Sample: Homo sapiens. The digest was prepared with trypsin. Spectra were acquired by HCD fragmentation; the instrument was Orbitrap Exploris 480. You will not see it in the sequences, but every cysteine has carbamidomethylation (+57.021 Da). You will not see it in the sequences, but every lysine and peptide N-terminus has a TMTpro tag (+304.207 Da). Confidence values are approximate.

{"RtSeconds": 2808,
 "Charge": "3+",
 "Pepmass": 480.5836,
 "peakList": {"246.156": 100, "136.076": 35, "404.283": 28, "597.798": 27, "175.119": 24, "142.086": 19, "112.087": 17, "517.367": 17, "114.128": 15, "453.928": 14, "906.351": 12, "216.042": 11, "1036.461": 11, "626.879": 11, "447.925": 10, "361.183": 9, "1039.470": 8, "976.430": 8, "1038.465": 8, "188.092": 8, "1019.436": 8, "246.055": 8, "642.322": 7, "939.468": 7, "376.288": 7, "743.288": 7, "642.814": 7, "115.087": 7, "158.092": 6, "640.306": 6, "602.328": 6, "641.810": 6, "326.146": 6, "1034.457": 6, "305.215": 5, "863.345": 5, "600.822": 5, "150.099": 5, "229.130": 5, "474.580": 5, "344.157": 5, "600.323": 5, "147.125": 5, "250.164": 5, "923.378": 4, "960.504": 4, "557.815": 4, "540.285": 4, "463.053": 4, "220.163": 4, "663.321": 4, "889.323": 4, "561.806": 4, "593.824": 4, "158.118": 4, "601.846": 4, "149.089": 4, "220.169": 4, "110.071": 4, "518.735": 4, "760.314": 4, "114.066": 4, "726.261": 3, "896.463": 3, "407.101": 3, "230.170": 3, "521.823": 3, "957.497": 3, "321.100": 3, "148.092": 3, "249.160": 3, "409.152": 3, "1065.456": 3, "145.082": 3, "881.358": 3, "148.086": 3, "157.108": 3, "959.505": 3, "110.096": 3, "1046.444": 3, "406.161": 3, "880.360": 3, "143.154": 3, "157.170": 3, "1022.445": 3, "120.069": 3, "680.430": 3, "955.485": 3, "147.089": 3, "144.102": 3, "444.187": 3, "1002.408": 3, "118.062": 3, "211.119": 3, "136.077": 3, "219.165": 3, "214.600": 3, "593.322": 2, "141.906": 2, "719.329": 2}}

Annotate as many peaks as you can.
112.087 -> Imm-R-NH3, 136.076 -> Imm-Y, 157.108 -> y1-H2O, 158.092 -> y1-NH3, 175.119 -> y1, 216.042 -> Imm-Y(ph), 229.130 -> y2-NH3, 246.156 -> y2, 305.215 -> tag ion, 344.157 -> y3-NH3, 361.183 -> y3, 376.288 -> a1, 404.283 -> b1, 407.101 -> YY[+79.9663] internal, 447.925 -> precursor-H3PO4^3, 474.580 -> precursor-H2O^3, 517.367 -> b2, 518.735 -> y7^2, 540.285 -> b5^2, 597.798 -> b6^2, 680.430 -> b3, 743.288 -> y5-NH3, 760.314 -> y5, 906.351 -> y6-NH3, 923.378 -> y6, 1019.436 -> y7-NH3, 1036.461 -> y7

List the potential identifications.
* VLYY[+79.9663]RDAR 95%
* VLY[+79.9663]YRDAR 5%
Localization is not certain.

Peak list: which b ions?
b1, b2, b3, b5 and b6.

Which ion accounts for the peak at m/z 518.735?
The peak at m/z 518.735 belongs to y7^2, i.e. the last 7 residues (LYYRDAR), charge 2+.

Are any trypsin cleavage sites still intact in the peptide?
1; cleavage was missed after R5.